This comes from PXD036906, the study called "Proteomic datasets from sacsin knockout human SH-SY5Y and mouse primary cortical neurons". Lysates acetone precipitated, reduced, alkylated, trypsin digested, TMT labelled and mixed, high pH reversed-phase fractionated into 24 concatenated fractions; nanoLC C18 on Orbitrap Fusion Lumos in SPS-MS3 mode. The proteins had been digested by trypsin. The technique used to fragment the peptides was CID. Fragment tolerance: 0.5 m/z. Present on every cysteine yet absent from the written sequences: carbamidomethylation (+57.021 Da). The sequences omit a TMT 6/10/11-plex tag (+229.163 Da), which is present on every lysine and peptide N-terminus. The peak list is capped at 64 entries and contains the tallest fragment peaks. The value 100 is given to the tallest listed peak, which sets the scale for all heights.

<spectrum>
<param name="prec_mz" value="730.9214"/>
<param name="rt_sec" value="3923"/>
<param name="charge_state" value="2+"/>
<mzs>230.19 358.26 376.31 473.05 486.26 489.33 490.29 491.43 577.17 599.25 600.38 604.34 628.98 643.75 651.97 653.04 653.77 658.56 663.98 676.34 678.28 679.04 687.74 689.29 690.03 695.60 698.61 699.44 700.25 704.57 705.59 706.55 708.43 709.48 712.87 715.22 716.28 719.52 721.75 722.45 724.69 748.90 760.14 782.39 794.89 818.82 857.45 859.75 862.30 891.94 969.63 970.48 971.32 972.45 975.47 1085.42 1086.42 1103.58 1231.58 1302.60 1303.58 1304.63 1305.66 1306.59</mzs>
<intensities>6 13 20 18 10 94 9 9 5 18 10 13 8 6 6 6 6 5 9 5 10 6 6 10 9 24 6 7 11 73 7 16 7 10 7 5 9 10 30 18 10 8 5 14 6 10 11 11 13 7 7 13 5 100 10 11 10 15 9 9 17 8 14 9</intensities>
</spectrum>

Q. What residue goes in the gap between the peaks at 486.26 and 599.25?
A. For a gap of 112.99, the match is leucine or isoleucine (L/I), with residue mass 113.08.

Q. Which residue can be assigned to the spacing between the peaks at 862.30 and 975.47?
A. The separation is 113.17, consistent with leucine or isoleucine (L/I) at residue mass 113.08.

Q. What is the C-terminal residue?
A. Lysine [K].

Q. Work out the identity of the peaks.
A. 376.31: y1, 489.33: y2, 604.34: y3, 862.30: y5, 975.47: y6, 1103.58: y7, 486.26: b2, 599.25: b3, 857.45: b5, 972.45: b6, 1085.42: b7, 358.26: b1 or y1-18, 721.75: parent-18^2+, 490.29: y2 M+1, 600.38: b3 M+1

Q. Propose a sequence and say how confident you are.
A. QQLEEDLK (prob. 95%)

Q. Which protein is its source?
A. Voltage-dependent L-type calcium channel subunit alpha-1C (Cacna1c, Q01815), residues 428 to 435; the same sequence is also encoded elsewhere (other genes: 1).

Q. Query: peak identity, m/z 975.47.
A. The ion observed at m/z 975.47 is y6. It represents the last 6 residues (LEEDLK), charge 1+.

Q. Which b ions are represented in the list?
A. b2, b3, b5, b6 and b7.

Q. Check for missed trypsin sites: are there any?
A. Missed sites: 0.